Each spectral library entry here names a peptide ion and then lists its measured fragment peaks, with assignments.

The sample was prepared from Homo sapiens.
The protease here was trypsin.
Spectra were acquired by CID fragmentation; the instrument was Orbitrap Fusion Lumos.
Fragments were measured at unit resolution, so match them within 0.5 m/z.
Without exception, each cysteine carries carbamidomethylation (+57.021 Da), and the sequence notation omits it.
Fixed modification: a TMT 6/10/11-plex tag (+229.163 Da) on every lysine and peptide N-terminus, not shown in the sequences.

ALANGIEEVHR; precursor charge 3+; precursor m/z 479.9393
> mz[175.04]=6 y1
> mz[206.18]=1
> mz[243.17]=3
> mz[259.17]=3
> mz[261.68]=4
> mz[270.63]=2
> mz[294.08]=1
> mz[300.26]=10 b4++
> mz[301.22]=2
> mz[312.22]=15 y2
> mz[326.19]=18 y5-H2O++
> mz[328.70]=23 b5++
> mz[335.25]=10 y5++
> mz[362.55]=31
> mz[371.27]=2
> mz[376.46]=7 b6-H2O++
> mz[385.25]=8 b6++
> mz[391.72]=8 y6++
> mz[411.27]=17 y3
> mz[414.35]=11 b2
> mz[420.20]=9 y7++
> mz[428.95]=2
> mz[440.88]=8 b7-H2O++
> mz[449.86]=4 b7++
> mz[458.85]=3
> mz[459.65]=5
> mz[462.08]=3
> mz[468.21]=18 y8-H2O++
> mz[470.93]=3
> mz[474.11]=61 parent-H2O+++
> mz[485.35]=9 b3
> mz[502.38]=3
> mz[505.45]=3 b8-H2O++
> mz[514.28]=3 b8++
> mz[522.29]=2
> mz[540.30]=30 y4
> mz[541.18]=2 y4 isotope
> mz[562.17]=2
> mz[562.80]=8
> mz[563.65]=2
> mz[599.42]=10 b4
> mz[618.47]=3
> mz[623.92]=3
> mz[632.43]=17 b10++
> mz[638.36]=4 b5-H2O
> mz[640.65]=3
> mz[641.44]=3
> mz[642.16]=2
> mz[646.53]=2
> mz[651.35]=9 y5-H2O
> mz[652.23]=1 y5-H2O isotope
> mz[655.49]=2
> mz[656.40]=84 b5
> mz[657.45]=5 b5 isotope
> mz[669.34]=100 y5
> mz[670.29]=8 y5 isotope
> mz[752.48]=4 b6-NH3
> mz[769.49]=20 b6
> mz[782.41]=3 y6
> mz[839.47]=3 y7
> mz[881.48]=1
> mz[898.54]=3 b7
> mz[1027.60]=3 b8
> mz[1126.63]=2 b9
Confidence: confident, 99%